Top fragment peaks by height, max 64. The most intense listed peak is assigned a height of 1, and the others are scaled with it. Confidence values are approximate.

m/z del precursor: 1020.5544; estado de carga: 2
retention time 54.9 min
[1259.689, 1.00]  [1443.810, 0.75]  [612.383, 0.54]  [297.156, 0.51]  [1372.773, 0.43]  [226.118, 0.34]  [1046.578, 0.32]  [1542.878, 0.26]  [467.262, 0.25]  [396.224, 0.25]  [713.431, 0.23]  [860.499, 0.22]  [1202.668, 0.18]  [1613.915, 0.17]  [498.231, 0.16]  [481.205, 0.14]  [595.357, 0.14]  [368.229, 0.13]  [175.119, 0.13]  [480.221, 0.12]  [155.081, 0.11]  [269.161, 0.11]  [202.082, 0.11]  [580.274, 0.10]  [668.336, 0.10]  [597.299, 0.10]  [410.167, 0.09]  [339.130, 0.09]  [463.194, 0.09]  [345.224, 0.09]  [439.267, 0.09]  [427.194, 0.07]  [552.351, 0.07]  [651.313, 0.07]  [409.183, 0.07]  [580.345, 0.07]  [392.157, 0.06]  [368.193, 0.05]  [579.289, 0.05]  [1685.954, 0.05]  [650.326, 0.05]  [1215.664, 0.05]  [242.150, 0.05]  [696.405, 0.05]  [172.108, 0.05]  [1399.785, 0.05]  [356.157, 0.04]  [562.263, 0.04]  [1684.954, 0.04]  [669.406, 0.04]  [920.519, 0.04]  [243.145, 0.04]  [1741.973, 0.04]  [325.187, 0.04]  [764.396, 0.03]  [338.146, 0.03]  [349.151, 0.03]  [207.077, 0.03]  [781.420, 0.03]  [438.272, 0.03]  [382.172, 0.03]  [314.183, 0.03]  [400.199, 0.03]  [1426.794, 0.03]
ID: SNPGAAVAIGK[+27.9949]WFTPGLGLR, probability 90%
Modified residues: formylation on K11 | Formula: C94H146N26O25 | Theoretical neutral mass: 2039.0952 Da | Backbone bonds with an ion: 15 of 19
Explained peaks:
y1 175.119
y3 345.224
y6 612.383
y7 713.431
y8 860.499
y9 1046.578
y10 1202.668
y11 1259.689
y12 1372.773
y13 1443.810
y14 1542.878
y15 1613.915
y16 1684.954
y17 1741.973
b2 202.082
b4 356.157
b5 427.194
b6 498.231
b7 597.299
b8 668.336
b9 781.420
y6-NH3 595.357
y7-NH3 696.405
y13-NH3 1426.794
b4-H2O 338.146
b4-NH3 339.130
b5-H2O 409.183
b5-NH3 410.167
b6-H2O 480.221
b6-NH3 481.205
b7-H2O 579.289
b7-NH3 580.274
b8-H2O 650.326
b8-NH3 651.313
b9-NH3 764.396
int PG 155.081
int PGA 226.118
int AAV 242.150
int PGAA 297.156
int PGLG 325.187
int PGAAV 396.224
int GK[+27.9949]W 400.199
int PGLGL 438.272
int PGAAVA 467.262
y16 M+1 1685.954

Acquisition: This one is from Prevotella intermedia ATCC 25611 = DSM 20706. Conditions of this sample: strain: ATCC 25611; medium: brain-heart infusion and tryptic soy broth with hemin, vitamin K and cysteine; time: 24 h growth. Protease for the digest: trypsin. Tandem mass spectra were obtained on Orbitrap Fusion Lumos.